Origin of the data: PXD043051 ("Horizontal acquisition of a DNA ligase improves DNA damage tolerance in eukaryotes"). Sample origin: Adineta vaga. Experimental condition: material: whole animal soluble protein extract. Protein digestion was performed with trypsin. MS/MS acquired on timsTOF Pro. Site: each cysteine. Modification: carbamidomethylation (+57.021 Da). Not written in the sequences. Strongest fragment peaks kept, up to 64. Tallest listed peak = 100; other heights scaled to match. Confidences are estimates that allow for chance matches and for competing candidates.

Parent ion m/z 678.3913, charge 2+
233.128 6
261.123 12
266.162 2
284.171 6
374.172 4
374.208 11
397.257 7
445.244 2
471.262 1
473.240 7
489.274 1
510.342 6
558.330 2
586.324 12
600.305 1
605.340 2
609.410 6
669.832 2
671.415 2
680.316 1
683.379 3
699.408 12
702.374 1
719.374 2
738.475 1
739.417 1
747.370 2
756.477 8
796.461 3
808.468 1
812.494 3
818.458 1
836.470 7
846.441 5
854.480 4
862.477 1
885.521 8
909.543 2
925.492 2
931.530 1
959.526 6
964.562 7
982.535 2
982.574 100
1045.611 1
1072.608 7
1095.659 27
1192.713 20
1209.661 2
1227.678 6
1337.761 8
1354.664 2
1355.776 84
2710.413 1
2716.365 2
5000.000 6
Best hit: YPLPEFVIIHK
How sure: 0.99
Modifications: none; Formula: C68H102N14O15; Theoretical neutral mass: 1354.7649 Da; Share of listed intensity explained: 85%; Bonds covered: 10 of 10; Precursor neutral mass: 1354.768 Da; Order not shown by the fragments: none
What each peak is: y(2) at 284.17; y(3) at 397.26; y(4) at 510.34; y(5) at 609.41; y(6) at 756.48; y(7) at 885.52; y(8) at 982.57; y(9) at 1095.66; y(10) at 1192.71; b(2) at 261.12; b(3) at 374.21; b(4) at 471.26; b(5) at 600.31; b(6) at 747.37; b(7) at 846.44; b(8) at 959.53; b(9) at 1072.61; b(10) at 1209.66; b(10)(2+) at 605.34; y(2)-18 at 266.16; y(8)-18 at 964.56; a(2) at 233.13; a(6) at 719.37; a(8) at 931.53; p at 1355.78; int(PEF) at 374.17; int(PEFV) at 473.24; int(EFVI) at 489.27; int(PEFVI) at 586.32; int(PLPEFV) at 683.38; int(PEFVII) at 699.41